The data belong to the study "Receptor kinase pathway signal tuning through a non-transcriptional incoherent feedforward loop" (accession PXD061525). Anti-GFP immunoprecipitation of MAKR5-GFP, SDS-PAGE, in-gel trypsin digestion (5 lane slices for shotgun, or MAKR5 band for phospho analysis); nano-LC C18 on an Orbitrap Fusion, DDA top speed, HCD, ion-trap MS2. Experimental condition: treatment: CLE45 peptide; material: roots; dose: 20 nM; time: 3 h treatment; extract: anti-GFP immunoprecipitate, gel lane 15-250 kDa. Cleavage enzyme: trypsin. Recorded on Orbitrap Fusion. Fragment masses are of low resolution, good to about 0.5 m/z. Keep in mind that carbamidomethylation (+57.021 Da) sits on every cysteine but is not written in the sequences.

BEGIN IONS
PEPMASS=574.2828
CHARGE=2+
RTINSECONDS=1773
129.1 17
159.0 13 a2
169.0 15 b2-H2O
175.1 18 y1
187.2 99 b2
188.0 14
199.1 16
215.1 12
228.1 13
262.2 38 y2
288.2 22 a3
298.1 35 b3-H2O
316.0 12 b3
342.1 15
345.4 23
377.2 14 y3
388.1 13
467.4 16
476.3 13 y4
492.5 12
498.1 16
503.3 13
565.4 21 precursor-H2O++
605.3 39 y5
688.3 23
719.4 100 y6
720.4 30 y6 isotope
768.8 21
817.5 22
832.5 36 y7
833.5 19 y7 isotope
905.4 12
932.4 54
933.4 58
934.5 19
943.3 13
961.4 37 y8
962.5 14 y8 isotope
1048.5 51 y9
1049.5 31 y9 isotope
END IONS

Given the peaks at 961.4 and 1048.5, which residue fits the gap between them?
Taking the difference yields 87.1, in agreement with serine (S), residue mass 87.0.

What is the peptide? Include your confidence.
VSEINEVDSR, high

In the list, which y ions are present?
y1, y2, y3, y4, y5, y6, y7, y8 and y9.

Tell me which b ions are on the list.
b2 and b3.

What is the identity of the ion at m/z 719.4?
m/z 719.4 represents y6, namely the last 6 residues (NEVDSR), charge 1+.